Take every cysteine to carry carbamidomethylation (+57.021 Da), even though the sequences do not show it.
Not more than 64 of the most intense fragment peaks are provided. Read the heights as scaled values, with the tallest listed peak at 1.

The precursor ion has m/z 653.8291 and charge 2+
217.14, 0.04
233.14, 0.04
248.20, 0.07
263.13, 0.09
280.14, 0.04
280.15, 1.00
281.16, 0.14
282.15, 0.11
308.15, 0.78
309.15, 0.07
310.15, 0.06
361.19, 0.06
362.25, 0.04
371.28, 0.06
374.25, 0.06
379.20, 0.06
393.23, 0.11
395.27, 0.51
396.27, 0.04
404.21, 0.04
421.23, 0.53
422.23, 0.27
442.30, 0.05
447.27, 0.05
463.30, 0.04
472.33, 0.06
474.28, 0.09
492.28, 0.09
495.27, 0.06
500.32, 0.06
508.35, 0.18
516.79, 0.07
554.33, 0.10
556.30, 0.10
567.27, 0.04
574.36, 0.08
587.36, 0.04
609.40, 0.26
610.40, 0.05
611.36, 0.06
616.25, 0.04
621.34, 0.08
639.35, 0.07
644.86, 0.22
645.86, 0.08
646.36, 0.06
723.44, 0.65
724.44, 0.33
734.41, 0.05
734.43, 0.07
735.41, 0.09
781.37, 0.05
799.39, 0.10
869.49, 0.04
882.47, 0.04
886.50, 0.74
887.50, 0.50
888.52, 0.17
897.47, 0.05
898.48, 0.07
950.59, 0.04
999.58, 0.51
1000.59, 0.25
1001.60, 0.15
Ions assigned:
m/z 248.20: y2 +TK
m/z 395.27: y3 +F
m/z 508.35: y4 +I
m/z 609.40: y5 +T
m/z 723.44: y6 +N
m/z 886.50: y7 +Y
m/z 999.58: y8 +L
m/z 500.32: y8²⁺
m/z 308.15: b2 +CF
m/z 421.23: b3 +L
m/z 799.39: b6 +YNT
m/z 869.49: y7-NH3
m/z 781.37: b6-H2O
m/z 280.15: a2
m/z 393.23: a3
m/z 556.30: a4
m/z 644.86: parent-H2O²⁺
m/z 396.27: y3 13C
m/z 610.40: y5 13C
m/z 724.44: y6 13C
m/z 887.50: y7 13C
m/z 1000.59: y8 13C
Putative peptide: CFLYNTIFTK
Assignment confidence: near certain
Modifications: only the fixed ones
Elemental formula: C62H91N13O16S
Calculated mass: 1305.6427 Da
Bond coverage: 7 of 9
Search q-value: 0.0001
Organism: Saccharomyces cerevisiae

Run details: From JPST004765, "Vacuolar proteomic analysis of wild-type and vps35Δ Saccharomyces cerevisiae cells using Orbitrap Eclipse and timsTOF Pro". Taxonomy: Saccharomyces cerevisiae. Sample conditions: strain: BY4741; material: isolated vacuoles; genotype: vps35 deletion; time: stationary phase. Digestion of the proteins employed trypsin. Expect fragment mass errors of up to 0.5 m/z.